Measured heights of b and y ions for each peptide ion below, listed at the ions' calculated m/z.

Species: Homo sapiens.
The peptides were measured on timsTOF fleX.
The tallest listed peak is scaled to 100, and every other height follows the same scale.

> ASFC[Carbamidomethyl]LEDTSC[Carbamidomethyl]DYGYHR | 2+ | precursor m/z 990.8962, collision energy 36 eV
532.26 100 y(4)
579.26 86 b(5)
695.33 52 y(5)
708.30 42 b(6)
823.33 90 b(7)
924.38 53 b(8)
1057.42 86 y(8)
1402.53 10 y(11)
1515.62 56 y(12)

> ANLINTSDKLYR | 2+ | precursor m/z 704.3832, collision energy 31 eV
412.26 72 b(4)
526.30 57 b(5)
579.36 61 y(4)
882.47 52 y(7)
996.51 100 y(8)
1109.59 69 y(9)

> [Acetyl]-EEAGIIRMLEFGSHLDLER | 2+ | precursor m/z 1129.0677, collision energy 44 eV
372.14 35 b(3)
429.16 96 b(4)
542.25 100 b(5)
655.33 18 b(6)
869.45 17 y(7)